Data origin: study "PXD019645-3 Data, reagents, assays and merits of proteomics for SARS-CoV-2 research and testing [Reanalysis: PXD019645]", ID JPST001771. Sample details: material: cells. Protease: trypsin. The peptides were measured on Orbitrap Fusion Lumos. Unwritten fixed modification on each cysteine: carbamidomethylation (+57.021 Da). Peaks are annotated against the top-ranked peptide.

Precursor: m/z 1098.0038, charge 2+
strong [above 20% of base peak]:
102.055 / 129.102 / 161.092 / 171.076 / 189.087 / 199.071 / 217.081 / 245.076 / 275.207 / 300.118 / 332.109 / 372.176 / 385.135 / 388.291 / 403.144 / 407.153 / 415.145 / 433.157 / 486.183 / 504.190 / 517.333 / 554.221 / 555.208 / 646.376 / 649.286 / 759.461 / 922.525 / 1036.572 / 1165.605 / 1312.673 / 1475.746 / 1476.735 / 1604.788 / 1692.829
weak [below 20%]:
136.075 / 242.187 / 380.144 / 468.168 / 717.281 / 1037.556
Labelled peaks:
y2: 275.207
y3: 388.291
y4: 517.333
y5: 646.376
y6: 759.461
y7: 922.525
y8: 1036.572
y9: 1165.605
y10: 1312.673
y11: 1475.746
y12: 1604.788
b2: 189.087
b4: 433.157
b5: 504.190
y1-H2O: 129.102
b2-H2O: 171.076
b3-H2O: 300.118
b4-H2O: 415.145
b5-H2O: 486.183
a2: 161.092
internal SE-H2O: 199.071
internal SE: 217.081
internal LK: 242.187
internal ED: 245.076
internal SED: 332.109
internal IEE: 372.176
internal SEY: 380.144
internal SEDA: 403.144
internal ENY: 407.153
internal YFEN: 554.221
imm E: 102.055
imm Y: 136.075
ID: TSEDASEYFENYIEELKK
Match probability: 99%
Alternatives: -
Molecular formula: C97H143N21O37; Theoretical neutral mass: 2193.9954 Da; Matched intensity: 85%; Bonds covered: 14 of 17; Precursor neutral mass: 2193.993 Da